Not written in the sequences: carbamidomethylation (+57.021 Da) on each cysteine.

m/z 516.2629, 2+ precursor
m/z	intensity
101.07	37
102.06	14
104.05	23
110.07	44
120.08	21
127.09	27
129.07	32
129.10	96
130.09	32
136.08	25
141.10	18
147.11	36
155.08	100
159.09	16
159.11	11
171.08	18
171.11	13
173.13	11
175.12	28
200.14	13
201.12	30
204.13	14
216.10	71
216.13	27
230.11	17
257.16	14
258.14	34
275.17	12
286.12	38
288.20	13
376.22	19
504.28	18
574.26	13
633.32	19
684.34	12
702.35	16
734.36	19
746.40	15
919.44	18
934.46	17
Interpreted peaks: b2 (155.08), y1-H2O (129.10), b3 (286.12), imm(Q) (101.07), y1 (147.11), y2-NH3 (258.14), y1-NH3 (130.09), a2 (127.09), imm(M) (104.05), y3 (376.22), y6 (633.32), y5 (504.28), y9 (934.46), internal GAT (230.11), y7 (746.40), imm(E) (102.06), y2-H2O (257.16), y2 (275.17)
Best hit: PGMIEGATQK
Reliability: almost certain
Lower-ranked matches: none close
PTMs: none
Formula: C43H74N12O15S
Precursor error: -0.5 ppm
Backbone bonds with an ion: 8 of 9
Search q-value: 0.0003
Taxon: Rattus norvegicus
Order not shown by the fragments: G6-A7

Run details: The sample material stems from Rattus norvegicus. Experimental condition: method: nanoLC-MS/MS, data-dependent acquisition, label-free. The sample was digested using trypsin.